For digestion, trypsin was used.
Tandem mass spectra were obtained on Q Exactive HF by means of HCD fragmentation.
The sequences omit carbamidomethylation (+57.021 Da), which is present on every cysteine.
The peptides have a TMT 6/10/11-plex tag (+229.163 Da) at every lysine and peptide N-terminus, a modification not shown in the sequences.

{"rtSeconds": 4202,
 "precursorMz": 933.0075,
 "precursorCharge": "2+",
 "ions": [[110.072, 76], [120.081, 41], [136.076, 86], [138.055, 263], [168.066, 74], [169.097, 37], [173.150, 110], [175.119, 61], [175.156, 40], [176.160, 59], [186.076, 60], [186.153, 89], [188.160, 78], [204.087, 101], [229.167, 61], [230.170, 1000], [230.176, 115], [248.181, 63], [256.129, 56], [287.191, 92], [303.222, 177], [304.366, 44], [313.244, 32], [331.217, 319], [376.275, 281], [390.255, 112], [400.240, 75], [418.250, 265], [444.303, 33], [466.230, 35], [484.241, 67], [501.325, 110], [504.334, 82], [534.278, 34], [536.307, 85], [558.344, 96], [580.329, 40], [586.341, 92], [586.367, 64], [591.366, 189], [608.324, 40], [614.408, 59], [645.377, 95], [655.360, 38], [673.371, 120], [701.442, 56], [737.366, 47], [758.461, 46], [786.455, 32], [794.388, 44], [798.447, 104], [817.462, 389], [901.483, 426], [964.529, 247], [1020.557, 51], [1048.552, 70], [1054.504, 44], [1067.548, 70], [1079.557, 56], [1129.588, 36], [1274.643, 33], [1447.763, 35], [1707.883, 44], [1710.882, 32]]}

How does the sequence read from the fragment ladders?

In neutral form, the 2+ precursor at m/z 933.0075 has a mass of 1864.000 Da.

The y series goes from the C-terminus, and its starting value is water plus a proton (19.018):
y1 376.275: +357.257 = K(+229.16)
y2 504.334: +128.059 = Q
y3 591.366: +87.032 = S
y5 817.462: +226.096 = a mass that would fit E + P
y6 964.529: +147.067 = F
y7 1079.557: +115.028 = D
y ion 1447.763: +368.206 = residues left unassigned
Mass difference, last y ion to MH+: 417.24 = a mass that would fit G + M, or S + T, after taking off the terminal +229.16

b ions: N-terminus first, starting mass one proton (1.007):
b1 331.217: +330.210 = T with the terminal +229.16
b2 418.250: +87.033 = S
b4 586.341: +168.091 = a mass that would fit A + P
b5 673.371: +87.030 = S
b6 786.455: +113.084 = L/I
b7 901.483: +115.028 = D
b8 1048.552: +147.069 = F
b10 1274.643: +226.091 = a mass that would fit E + P
Last b ion to MH+ minus water: 572.35 = residues left unassigned

These singly charged ions give only part of the sequence: TS[168.091 Da]SLDF[226.091 Da]SQK. L is written for L/I.

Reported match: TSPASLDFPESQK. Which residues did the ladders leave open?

PA accounts for the 168.091 gap (calc. 168.090).
PE accounts for the 226.091 gap (calc. 226.095).
The peptide's calculated mass is 1863.998 Da.

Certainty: very high
Labelled peaks:
* 230.170 = intact tag
* 901.483 = b7
* 817.462 = y5
* 331.217 = b1
* 376.275 = y1
* 418.250 = b2
* 964.529 = y6
* 591.366 = y3
* 303.222 = a1
* 673.371 = b5
* 390.255 = a2
* 558.344 = a4
* 645.377 = a5
* 586.341 = b4
* 504.334 = y2
* 400.240 = b2-H2O
* 1048.552 = b8
* 484.241 = int PASLD
* 256.129 = int SPA
* 1079.557 = y7
* 1020.557 = a8
* 758.461 = a6
* 120.081 = imm(F)
* 655.360 = b5-H2O
* 169.097 = int PA
* 1447.763 = y11
* 1274.643 = b10
* 786.455 = b6